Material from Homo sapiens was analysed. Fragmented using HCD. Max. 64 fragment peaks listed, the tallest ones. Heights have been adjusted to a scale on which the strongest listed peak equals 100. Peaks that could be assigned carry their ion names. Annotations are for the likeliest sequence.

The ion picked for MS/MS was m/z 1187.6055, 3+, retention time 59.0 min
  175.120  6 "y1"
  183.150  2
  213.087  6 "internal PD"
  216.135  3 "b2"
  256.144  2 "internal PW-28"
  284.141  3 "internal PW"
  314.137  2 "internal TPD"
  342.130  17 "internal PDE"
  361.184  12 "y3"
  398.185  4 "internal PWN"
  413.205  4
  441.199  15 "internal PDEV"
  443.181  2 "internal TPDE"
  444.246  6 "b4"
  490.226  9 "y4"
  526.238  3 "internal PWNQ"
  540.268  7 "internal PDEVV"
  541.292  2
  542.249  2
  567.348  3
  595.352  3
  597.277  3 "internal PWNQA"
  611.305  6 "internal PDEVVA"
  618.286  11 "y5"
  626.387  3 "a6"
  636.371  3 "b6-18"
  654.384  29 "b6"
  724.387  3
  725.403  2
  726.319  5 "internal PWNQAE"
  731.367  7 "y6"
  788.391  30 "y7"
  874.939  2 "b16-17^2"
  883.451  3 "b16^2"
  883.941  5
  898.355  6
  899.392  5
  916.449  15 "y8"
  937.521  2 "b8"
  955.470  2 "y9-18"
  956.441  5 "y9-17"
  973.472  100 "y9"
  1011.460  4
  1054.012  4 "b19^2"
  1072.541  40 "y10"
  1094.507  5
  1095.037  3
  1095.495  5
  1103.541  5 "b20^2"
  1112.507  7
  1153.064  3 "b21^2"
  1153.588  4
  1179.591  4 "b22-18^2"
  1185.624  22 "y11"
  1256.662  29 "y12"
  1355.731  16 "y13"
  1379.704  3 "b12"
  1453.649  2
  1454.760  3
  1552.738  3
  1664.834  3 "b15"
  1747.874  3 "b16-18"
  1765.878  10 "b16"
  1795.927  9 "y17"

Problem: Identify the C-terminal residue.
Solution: The residue is arginine (R).

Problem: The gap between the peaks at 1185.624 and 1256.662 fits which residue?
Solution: Taking the difference yields 71.038, in agreement with alanine (A), residue mass 71.037.

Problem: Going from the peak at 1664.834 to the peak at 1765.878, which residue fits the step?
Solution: Peak-to-peak difference 101.044; matches threonine (T), residue mass 101.048.

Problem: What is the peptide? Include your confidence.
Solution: SKVEPIPWNQAEGDLTPDEVVALVGQGLQEGER
How sure: high, 99%
Runners-up: n/a

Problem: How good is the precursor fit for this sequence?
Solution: Calc. m/z 1187.6004, error +4.3 ppm.

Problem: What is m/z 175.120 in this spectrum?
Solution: m/z 175.120, ion y1, the last residue (R), charge 1+.

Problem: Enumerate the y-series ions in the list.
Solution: y1, y3, y4, y5, y6, y7, y8, y9, y10, y11, y12, y13 and y17.

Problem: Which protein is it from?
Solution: Adenosine deaminase (ADA, P00813), residues 110 to 142.